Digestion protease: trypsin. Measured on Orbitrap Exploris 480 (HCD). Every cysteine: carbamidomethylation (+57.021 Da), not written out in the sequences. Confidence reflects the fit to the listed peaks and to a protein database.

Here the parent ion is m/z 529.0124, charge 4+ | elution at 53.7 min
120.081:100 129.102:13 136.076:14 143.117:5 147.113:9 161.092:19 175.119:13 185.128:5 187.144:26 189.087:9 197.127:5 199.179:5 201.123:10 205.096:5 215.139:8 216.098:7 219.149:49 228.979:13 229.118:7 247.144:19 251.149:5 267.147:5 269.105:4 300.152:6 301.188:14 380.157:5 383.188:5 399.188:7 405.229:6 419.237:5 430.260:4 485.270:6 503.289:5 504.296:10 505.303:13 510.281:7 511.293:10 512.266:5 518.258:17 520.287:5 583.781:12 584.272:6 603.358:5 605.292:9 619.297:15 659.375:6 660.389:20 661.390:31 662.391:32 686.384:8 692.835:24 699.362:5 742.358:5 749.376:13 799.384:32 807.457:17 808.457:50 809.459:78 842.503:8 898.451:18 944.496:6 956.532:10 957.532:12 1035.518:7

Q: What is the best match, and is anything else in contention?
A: TSQADLLFAMHVGHGEFPR
Confidence: almost certain

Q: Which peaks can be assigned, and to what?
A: 175.119 y1; 419.237 y3; 742.358 y6; 799.384 y7; 898.451 y8; 300.152 y8(3+); 1035.518 y9; 518.258 y9(2+); 583.781 y10(2+); 619.297 y11(2+); 692.835 y12(2+); 749.376 y13(2+); 189.087 b2; 161.092 a2; 120.081 Imm-F

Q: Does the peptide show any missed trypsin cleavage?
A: Missed sites: 0.

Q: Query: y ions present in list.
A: y1, y3, y6, y7, y8, y9, y10, y11, y12 and y13.